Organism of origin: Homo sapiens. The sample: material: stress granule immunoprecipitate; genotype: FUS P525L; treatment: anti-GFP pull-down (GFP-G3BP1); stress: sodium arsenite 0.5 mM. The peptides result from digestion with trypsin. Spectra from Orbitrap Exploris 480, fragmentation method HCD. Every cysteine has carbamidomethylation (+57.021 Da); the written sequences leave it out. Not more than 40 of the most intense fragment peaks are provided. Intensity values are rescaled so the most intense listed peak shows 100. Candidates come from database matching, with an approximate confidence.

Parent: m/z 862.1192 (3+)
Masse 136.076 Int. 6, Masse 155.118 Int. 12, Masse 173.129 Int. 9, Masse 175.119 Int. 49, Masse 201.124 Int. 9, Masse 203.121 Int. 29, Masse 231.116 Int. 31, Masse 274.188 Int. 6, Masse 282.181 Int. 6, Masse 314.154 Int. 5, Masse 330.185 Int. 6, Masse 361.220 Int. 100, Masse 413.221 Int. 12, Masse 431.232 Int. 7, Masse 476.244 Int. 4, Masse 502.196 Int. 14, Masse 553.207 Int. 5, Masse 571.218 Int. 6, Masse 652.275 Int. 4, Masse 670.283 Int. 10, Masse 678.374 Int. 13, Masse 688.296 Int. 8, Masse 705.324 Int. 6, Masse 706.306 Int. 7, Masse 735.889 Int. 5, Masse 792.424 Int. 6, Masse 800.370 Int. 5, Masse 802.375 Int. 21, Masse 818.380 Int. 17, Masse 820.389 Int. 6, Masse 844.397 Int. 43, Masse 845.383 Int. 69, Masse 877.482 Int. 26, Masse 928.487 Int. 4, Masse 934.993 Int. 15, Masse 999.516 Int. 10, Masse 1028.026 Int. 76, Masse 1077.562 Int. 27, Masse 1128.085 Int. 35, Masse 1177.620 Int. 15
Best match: VMVTVGEDGLLDTVARPESLQQAR
P(correct): 99%
PTMs: none
Matched intensity: 52%
Backbone bonds with an ion: 12 of 23
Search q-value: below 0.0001
Protein: 3'-5' exoribonuclease HELZ2 (HELZ2, Q9BYK8)
Organism: Homo sapiens
Identified fragments:
mz,ion
173.13,internal VT-CO
175.12,y1
201.12,internal VT
203.12,a2
231.12,b2
330.19,b3
413.22,b4-H2O
431.23,b4
678.37,y12 2+
735.89,y13 2+
792.42,y14 2+
877.48,y16 2+
928.49,y8
934.99,y17 2+
999.52,y18 2+
1028.03,y19 2+
1077.56,y20 2+
1128.09,y21 2+
1177.62,y22 2+